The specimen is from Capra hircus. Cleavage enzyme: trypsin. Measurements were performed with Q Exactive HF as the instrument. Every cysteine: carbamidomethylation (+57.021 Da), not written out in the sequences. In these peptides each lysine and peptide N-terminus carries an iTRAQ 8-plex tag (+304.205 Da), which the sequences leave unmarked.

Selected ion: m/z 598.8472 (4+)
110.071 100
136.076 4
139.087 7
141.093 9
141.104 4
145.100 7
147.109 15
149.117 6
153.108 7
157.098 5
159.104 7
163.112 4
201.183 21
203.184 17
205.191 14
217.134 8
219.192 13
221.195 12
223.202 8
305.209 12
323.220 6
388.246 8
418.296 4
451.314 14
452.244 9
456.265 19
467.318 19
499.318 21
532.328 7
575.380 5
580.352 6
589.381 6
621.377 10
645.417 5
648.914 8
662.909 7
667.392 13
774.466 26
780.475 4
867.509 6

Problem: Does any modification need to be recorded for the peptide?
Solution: Yes, it bears oxidation on M1.

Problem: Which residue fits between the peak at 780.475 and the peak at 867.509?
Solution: The two peaks differ by 87.034; this matches serine (S), residue mass 87.032.

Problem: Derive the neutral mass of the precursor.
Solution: 2391.360 Da, calculated as (m/z − 1.00728) × 4.

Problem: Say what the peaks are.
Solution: 451.31 y1 | 580.35 y2 | 667.39 y3 | 780.48 y4 | 867.51 y5 | 452.24 b1 | 499.32 b3^2 | 621.38 b5^2 | 110.07 Imm-H | 305.21 intact tag

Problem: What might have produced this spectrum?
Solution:
  M(ox)IKPFFHSLSEK, probability 0.99